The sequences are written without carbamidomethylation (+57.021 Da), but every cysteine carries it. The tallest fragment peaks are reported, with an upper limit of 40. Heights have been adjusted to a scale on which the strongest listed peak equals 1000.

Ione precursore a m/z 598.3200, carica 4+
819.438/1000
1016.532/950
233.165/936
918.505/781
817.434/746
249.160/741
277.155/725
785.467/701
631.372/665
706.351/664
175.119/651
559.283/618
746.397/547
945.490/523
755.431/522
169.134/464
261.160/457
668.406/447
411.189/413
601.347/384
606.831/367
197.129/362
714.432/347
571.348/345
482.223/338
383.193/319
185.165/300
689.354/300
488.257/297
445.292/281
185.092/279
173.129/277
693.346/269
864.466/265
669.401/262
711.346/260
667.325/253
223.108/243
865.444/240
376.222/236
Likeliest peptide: LFVDKNFINSPVAQADWAAKR [very strong]
Modified residues: none | Elemental formula: C110H168N30O30 | Monoisotopic mass: 2389.2543 Da | Precursor mass error: -1.4 ppm | Intensity explained: 34% | Protein: Myosin-11 (MYH11, P35749) | Taxon: Homo sapiens | Residues the ladder does not order: L1-F2, V3-F7, I8-S10, P11-V12, A18-K20
Fragment assignments: 175.119 = y1; 233.165 = a2; 261.160 = b2; 445.292 = y4; 606.831 = y11++; 631.372 = y5; 746.397 = y6; 817.434 = y7; 864.466 = b7; 945.490 = y8; 1016.532 = y9

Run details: The biological material was derived from Homo sapiens. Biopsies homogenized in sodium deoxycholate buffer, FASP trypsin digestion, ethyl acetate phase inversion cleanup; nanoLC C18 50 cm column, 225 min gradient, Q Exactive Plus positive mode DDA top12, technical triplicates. Conditions of this sample: material: colon mucosa biopsy (sigmoid); clinical group: ulcerative colitis (non-inflamed tissue); method: nanoLC C18, Q Exactive Plus, positive DDA, label-free. Fragment ions were generated by HCD.